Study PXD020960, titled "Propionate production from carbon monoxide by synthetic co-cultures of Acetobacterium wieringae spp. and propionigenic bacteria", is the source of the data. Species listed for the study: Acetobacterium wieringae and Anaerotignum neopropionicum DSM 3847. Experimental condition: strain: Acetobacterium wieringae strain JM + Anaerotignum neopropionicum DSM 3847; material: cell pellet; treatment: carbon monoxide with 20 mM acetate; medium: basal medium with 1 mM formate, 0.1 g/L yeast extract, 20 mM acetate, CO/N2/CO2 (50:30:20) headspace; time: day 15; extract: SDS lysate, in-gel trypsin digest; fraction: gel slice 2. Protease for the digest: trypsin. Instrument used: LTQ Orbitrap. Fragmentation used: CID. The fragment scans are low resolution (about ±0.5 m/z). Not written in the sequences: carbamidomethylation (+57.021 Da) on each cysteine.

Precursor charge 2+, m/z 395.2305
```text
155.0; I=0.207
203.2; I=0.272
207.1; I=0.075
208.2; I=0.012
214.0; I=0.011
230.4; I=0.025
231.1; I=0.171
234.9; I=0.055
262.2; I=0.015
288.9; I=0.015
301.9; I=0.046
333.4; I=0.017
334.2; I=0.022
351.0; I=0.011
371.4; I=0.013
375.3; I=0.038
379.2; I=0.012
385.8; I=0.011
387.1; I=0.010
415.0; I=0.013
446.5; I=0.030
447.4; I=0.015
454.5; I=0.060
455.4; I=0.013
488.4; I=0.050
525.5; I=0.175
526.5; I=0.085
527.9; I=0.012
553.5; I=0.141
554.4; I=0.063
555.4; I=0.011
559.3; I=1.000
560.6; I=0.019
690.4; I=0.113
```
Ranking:
1. VMALLDK [99%]
PTMs: none
Monoisotopic mass: 788.4466 Da
Bonds covered: 5 of 6
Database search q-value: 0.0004
Observed mass: 788.446 Da
Fragment matches:
- 203.2: a(2)
- 231.1: b(2)
- 262.2: y(2)
- 375.3: y(3)
- 488.4: y(4)
- 559.3: y(5)
- 690.4: y(6)